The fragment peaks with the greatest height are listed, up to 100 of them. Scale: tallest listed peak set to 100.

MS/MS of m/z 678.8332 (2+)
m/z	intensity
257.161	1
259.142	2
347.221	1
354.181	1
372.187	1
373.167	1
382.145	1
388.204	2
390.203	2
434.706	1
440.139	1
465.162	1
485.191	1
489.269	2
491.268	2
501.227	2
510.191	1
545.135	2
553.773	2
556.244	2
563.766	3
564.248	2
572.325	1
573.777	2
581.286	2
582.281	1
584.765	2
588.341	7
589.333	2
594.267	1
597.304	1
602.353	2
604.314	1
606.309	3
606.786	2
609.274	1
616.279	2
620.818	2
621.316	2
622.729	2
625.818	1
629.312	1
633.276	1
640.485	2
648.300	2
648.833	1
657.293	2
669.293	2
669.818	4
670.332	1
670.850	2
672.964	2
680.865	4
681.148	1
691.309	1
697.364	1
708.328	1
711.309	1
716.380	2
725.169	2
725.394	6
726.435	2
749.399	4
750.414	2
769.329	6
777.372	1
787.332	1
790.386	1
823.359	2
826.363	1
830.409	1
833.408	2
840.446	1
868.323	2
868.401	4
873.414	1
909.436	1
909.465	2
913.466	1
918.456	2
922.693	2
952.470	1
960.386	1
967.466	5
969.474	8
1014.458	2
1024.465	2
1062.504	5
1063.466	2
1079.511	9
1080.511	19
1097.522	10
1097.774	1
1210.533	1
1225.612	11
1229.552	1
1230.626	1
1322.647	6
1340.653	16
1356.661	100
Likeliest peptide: MKQEDHVVNEK (prob. 0.99)
PTMs: none | Elemental formula: C56H93N17O20S | Monoisotopic mass: 1355.6503 Da | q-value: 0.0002 | Order not shown by the fragments: E4-D5, N9-E10
Matched peaks: 390.203 is y3 | 489.269 is y4 | 588.341 is y5 | 725.394 is y6 | 969.474 is y8 | 1097.522 is y9 | 1225.612 is y10 | 388.204 is b3 | 769.329 is b6 | 868.401 is b7 | 434.706 is b7(2+) | 967.466 is b8 | 1210.533 is b10 | 372.187 is y3-H2O | 373.167 is y3-NH3 | 1079.511 is y9-H2O | 1080.511 is y9-NH3 | 604.314 is y10-H2O(2+) | 669.818 is prec-H2O(2+) | 670.332 is prec-NH3(2+) | 1356.661 is prec

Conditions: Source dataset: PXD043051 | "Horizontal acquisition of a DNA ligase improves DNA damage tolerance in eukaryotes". The material is from Adineta vaga. Experimental condition: material: whole animal soluble protein extract. The protease used was trypsin. Instrument: timsTOF Pro.